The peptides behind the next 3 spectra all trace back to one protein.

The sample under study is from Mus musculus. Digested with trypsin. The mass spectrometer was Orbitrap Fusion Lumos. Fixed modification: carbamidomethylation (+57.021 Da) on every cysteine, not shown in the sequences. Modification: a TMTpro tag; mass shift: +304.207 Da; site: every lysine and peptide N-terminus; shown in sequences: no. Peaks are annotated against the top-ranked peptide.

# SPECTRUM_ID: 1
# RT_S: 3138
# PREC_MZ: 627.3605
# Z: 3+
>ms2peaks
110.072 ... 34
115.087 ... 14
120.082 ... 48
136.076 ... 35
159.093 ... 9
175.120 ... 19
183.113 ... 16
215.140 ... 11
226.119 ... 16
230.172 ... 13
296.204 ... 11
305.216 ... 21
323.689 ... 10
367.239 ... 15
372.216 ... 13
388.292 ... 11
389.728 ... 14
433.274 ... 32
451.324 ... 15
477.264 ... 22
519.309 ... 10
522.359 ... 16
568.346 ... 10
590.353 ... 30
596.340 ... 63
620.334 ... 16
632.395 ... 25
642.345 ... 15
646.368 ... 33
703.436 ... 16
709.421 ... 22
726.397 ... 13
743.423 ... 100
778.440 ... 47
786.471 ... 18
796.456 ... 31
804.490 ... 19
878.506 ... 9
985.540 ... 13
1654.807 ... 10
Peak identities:
175.120,y1 +R
646.368,y5
323.689,y5 2+
743.423,y6 +P
372.216,y6 2+
433.274,b2 +GA
596.340,b3 +Y
709.421,b4 +L
796.456,b5 +S
726.397,y6-NH3
778.440,b5-H2O
568.346,a3
226.119,int PQ
120.082,immonium F
136.076,immonium Y
305.216,cleaved tag
Best hit: GAYLSVLEPPQFVR (confidence 0.99)

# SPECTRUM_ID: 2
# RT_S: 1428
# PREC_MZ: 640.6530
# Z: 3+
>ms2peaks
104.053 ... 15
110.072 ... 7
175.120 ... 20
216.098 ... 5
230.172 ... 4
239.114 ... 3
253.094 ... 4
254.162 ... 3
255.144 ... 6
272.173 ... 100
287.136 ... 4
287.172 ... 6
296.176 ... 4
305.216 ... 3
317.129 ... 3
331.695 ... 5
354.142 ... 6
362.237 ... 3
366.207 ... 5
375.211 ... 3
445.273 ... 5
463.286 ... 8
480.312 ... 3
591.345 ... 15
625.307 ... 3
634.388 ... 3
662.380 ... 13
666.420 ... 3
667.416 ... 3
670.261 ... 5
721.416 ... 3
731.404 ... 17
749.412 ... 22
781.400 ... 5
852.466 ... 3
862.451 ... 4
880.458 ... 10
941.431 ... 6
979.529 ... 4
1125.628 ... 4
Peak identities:
175.120,y1 +R
272.173,y2 +P
625.307,y5 +THD
781.400,y7 +GV
941.431,y8 +C
362.237,b1 +G
463.286,b2 +T
591.345,b3 +Q
662.380,b4 +A
749.412,b5 +S
880.458,b6 +M
979.529,b7 +V
254.162,y2-H2O
255.144,y2-NH3
445.273,b2-H2O
731.404,b5-H2O
862.451,b6-H2O
634.388,a4
721.416,a5
852.466,a6
239.114,int TH
253.094,int HD
287.136,int QAS
317.129,int VCG
354.142,int THD
104.053,immonium M
110.072,immonium H
305.216,cleaved tag
Best hit: GTQASMVCGVTHDPR (confidence 0.99)

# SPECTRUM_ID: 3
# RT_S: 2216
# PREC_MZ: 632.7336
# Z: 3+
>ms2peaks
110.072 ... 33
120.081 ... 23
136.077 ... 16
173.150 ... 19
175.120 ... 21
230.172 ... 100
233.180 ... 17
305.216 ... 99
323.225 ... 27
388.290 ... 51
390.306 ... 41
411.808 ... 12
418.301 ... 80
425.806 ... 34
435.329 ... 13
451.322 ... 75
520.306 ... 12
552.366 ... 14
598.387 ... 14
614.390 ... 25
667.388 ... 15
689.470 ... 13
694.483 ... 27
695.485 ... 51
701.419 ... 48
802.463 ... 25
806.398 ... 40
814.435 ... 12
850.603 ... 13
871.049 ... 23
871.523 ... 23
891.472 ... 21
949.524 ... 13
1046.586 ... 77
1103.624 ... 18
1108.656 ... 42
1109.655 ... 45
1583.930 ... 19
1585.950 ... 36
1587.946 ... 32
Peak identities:
451.322,y1 +K
614.390,y2 +Y
701.419,y3 +S
802.463,y4 +T
949.524,y5 +F
1046.586,y6 +P
418.301,b1 +L
850.603,b2 +K
425.806,b2 2+
598.387,b5 2+ +PFT
390.306,a1
120.081,immonium F
136.077,immonium Y
305.216,cleaved tag
Best hit: LKPFTSYK (confidence 0.99)

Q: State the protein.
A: Protein sidekick-2 (Sdk2, Q6V4S5).